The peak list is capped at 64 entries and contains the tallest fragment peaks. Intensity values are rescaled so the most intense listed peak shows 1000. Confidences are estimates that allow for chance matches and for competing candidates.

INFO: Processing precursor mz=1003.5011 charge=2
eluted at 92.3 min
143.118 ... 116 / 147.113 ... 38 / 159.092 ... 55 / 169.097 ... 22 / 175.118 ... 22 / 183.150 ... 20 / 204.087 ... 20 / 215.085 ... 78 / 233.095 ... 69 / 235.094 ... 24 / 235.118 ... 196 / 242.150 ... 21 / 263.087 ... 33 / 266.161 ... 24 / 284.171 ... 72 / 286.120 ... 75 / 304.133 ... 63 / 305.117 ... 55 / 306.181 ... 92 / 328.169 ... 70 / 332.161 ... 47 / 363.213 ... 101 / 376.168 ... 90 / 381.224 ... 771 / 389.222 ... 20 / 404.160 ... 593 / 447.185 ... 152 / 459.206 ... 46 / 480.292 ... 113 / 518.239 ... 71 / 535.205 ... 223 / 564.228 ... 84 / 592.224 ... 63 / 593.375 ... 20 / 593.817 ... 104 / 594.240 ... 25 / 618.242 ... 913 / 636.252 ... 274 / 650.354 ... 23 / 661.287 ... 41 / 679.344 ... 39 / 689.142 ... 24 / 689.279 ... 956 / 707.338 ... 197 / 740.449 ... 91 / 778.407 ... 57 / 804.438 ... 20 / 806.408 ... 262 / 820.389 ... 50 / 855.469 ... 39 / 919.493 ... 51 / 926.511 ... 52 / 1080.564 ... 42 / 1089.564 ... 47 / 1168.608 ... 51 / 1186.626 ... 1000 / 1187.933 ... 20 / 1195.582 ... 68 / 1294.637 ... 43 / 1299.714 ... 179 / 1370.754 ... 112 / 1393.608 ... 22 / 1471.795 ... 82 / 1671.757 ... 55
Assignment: C(pyrocam)FIMTALPYADFLVPHK - 70%; or another sequence or form - 30%
What each peak is: y1 147.113, y2 284.171, y3 381.224, y4 480.292, y5 593.375, y6 740.449, y7 855.469, y8 926.511, y9 1089.564, y10 1186.626, y10^2 593.817, y11 1299.714, y11^2 650.354, y12 1370.754, y13 1471.795, b3 404.160, b4 535.205, b5 636.252, y2-18 266.161, y3-18 363.213, y10-18 1168.608, b5-18 618.242, b6-18 689.279, a2 263.087, a3 376.168, MT-18 internal 215.085, MT internal 233.095, PH internal 235.118, MTA-18 internal 286.120, MTA internal 304.133, PYA internal 332.161, PYAD internal 447.185, PYADFL internal 707.338

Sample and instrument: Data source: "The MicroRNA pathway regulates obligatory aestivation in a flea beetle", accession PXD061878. The sample was taken from Psylliodes chrysocephalus. Experimental condition: material: whole body, adult females (pool of 4). Protease used: trypsin. The peptide ions were fragmented by HCD; the mass spectrometer was Q Exactive.